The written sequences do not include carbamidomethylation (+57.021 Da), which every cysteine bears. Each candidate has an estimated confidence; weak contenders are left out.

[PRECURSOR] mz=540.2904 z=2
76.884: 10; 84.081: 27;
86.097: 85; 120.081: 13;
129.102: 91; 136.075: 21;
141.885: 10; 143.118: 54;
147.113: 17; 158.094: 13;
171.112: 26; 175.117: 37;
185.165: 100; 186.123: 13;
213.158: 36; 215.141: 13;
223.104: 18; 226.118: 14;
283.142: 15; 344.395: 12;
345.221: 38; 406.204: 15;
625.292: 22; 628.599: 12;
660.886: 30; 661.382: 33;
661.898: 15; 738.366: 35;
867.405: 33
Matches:
1) VIELSEYAR - 0.99
Monoisotopic mass: 1078.5659 Da
Precursor mass error: +0.3 ppm
Backbone bonds with an ion: 4 of 8
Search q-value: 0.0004
From protein: Lysine decarboxylase (cad, A0A0H2ZRA0)
Residues: 288-296
Observed mass: 1078.566 Da
Stretches of unproven order: V1-I2, S5-A8
Fragment ions: 175.117 y1, 625.292 y5, 738.366 y6, 867.405 y7, 213.158 b2, 158.094 y1-NH3, 185.165 a2, 86.097 imm(L/I), 136.075 imm(Y)

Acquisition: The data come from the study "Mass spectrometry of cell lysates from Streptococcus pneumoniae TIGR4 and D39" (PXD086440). The study's record names Streptococcus pneumoniae TIGR4 and Streptococcus pneumoniae D39. Conditions of this sample: strain: TIGR4; genotype: wild type; material: cell lysate; extract: size-exclusion fractions 4-5, >10 kDa, SDS-PAGE band. The digestion used trypsin. Tandem mass spectra were obtained on Q Exactive HF.